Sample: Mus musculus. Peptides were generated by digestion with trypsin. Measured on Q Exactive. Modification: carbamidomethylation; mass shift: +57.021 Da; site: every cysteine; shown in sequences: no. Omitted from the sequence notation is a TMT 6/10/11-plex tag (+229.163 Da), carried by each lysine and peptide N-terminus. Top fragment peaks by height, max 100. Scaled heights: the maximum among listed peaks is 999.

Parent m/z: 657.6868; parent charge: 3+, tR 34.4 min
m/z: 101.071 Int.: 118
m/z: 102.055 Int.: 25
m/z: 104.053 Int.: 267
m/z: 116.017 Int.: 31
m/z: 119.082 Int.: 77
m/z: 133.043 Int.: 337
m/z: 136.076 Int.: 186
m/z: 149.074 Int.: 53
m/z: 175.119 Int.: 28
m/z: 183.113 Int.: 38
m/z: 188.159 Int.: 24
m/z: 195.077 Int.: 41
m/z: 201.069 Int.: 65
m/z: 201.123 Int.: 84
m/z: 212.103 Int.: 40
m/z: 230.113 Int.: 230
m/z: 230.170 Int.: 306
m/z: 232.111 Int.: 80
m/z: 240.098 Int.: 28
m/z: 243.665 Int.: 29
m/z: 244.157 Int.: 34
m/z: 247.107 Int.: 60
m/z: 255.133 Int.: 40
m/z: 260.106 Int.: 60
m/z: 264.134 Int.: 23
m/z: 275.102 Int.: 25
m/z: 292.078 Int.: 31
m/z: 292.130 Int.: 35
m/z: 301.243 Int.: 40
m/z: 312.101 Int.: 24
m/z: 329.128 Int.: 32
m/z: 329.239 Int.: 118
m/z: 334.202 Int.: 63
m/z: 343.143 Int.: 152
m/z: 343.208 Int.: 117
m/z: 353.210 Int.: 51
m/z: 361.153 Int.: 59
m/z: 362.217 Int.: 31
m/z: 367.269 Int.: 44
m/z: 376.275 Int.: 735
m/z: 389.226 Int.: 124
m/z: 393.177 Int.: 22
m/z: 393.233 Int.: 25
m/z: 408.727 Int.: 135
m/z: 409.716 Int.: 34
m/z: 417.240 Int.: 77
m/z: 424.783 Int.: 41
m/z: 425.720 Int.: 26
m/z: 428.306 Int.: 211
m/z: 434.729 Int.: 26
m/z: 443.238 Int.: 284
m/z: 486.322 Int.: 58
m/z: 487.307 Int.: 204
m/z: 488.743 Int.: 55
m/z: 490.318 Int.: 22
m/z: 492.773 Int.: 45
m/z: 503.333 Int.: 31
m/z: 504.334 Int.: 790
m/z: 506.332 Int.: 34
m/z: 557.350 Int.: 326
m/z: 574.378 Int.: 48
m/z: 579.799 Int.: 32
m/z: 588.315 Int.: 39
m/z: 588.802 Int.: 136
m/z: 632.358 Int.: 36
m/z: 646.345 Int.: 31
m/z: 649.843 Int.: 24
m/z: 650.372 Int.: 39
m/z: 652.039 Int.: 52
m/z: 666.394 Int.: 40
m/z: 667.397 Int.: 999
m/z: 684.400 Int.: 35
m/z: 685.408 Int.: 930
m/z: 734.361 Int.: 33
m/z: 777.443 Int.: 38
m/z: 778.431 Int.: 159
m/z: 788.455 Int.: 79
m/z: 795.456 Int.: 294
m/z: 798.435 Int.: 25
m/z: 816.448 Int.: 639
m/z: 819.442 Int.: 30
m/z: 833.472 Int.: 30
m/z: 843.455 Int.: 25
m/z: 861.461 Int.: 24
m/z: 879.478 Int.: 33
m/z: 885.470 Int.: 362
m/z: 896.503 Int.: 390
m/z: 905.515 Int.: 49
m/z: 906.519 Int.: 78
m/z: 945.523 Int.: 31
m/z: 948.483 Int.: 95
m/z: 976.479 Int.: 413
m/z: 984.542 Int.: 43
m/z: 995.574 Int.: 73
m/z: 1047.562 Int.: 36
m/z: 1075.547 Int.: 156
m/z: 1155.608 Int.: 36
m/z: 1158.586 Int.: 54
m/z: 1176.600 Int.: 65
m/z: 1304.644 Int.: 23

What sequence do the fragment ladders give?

The precursor has m/z 657.6868 and charge 3+, which gives a neutral mass of 1970.039 Da.

y-ion ladder, read starting at the C-terminus, from H2O plus a proton (19.018):
y1 376.275: +357.257 = K(+229.16)
y2 504.334: +128.059 = Q
y3 667.397: +163.063 = Y
y4 795.456: +128.059 = Q
y5 896.503: +101.047 = T
y6 995.574: +99.071 = V
y7 1155.608: +160.034 = C(+57.02)
Taking the last y ion from MH+ leaves 815.44 = an unassigned stretch

b ladder, starting at 1.007 for a proton, read from the N-terminus:
b1 329.239: +328.232 = V with the terminal +229.16
b2 428.306: +99.067 = V
b3 557.350: +129.044 = E
b4 685.408: +128.058 = Q
b5 816.448: +131.040 = M
b6 976.479: +160.031 = C(+57.02)
b7 1075.547: +99.068 = V
b8 1176.600: +101.053 = T
b9 1304.644: +128.044 = Q
End of the b ladder to MH+ - H2O: 648.39 = an unassigned stretch

Record: peptide VVEQMCVTQYQK, matched; mass 1970.037 Da, calculated.

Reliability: near certain, 99%
What each peak is: y1 376.275, y2 504.334, y3 667.397, y3++ 334.202, y4 795.456, y5 896.503, y6 995.574, y7 1155.608, b1 329.239, b2 428.306, b3 557.350, b4 685.408, b5 816.448, b6 976.479, b7 1075.547, b8 1176.600, b9 1304.644, y2-H2O 486.322, y2-NH3 487.307, y2-NH3++ 244.157, y3-NH3 650.372, y4-H2O 777.443, y4-NH3 778.431, y5-NH3 879.478, b5-H2O 798.435, b8-H2O 1158.586, a1 301.243, a5 788.455, a6 948.483, internal VT-H2O 183.113, internal VT 201.123, internal TQ-H2O 212.103, internal TQ 230.113, internal QM-CO 232.111, internal QM 260.106, internal QY-CO 264.134, internal MC 292.078, internal QY 292.130, internal CVT-H2O 343.143, internal CVT 361.153, internal TQY 393.177, immonium Q 101.071, immonium E 102.055, immonium M 104.053, immonium C(cam) 133.043, immonium Y 136.076, intact tag 230.170